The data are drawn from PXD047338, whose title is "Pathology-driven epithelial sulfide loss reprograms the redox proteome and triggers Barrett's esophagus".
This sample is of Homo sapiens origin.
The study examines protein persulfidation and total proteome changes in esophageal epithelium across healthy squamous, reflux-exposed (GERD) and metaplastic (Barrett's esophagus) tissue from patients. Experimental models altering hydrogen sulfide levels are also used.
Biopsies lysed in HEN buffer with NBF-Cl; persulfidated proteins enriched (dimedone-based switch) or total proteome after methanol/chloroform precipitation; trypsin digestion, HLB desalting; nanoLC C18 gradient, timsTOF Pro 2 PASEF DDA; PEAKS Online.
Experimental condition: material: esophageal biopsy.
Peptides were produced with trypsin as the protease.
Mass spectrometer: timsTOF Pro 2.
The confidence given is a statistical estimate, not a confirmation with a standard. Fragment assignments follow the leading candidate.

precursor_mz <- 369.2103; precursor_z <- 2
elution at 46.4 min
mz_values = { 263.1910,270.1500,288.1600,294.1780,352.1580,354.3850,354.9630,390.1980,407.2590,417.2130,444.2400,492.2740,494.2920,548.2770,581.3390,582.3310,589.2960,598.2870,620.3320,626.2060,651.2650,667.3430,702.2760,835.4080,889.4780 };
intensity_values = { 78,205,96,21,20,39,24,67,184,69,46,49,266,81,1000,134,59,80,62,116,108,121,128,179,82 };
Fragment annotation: 294.1780 [y2 +FK], 407.2590 [y3 +L], 494.2920 [y4 +S], 444.2400 [b5]
Peptide call: GVSSLFK
P(correct): 0.98
Modifications: none
Elemental formula: C34H56N8O10
Precursor mass error: -8.0 ppm
Intensity explained: 16%
Bond coverage: 3 of 6
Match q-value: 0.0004
Measured neutral mass: 736.406 Da
Order taken from the database: G1-S3, F6-K7